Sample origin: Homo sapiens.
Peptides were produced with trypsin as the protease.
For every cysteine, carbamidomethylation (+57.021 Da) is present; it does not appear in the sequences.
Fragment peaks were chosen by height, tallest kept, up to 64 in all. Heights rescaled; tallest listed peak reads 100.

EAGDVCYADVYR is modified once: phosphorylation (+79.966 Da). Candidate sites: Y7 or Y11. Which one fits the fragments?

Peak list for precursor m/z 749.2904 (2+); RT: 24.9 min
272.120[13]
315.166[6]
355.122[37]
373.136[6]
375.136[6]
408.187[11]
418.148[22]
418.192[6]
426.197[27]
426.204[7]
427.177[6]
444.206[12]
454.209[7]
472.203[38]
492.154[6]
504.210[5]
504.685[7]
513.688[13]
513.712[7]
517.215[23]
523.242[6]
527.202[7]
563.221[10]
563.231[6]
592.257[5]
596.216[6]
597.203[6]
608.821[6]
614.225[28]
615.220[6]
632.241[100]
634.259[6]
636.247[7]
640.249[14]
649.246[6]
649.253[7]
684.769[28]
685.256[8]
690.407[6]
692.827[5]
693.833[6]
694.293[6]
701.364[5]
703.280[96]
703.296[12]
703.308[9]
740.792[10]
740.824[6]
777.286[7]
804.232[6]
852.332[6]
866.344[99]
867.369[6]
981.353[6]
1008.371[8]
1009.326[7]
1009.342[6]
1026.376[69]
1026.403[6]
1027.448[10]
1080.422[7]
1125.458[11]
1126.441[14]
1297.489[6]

Supporting ion data: y2 at 418.148, y3 at 517.215 and y5 at 703.280. Fit: Y11, not Y7. The answer is Y11, corresponding to EAGDVCYADVY[Phospho]R.

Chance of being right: 0.99
Annotated peaks:
- 355.122: b4-H2O
- 373.136: b4
- 375.136: internal DVC
- 418.148: y2
- 444.206: a5
- 472.203: b5
- 504.685: y7-H2O^2
- 513.688: y7^2
- 517.215: y3
- 563.221: y8^2
- 614.225: b6-H2O
- 615.220: y4-NH3
- 632.241: b6
- 640.249: y10-H2O^2
- 649.253: y10^2
- 684.769: y11^2
- 703.280: y5
- 777.286: b7-H2O
- 866.344: b8
- 981.353: b9
- 1008.371: y7-H2O
- 1009.342: y7-NH3
- 1026.376: y7
- 1080.422: b10
- 1125.458: y8
- 1297.489: y10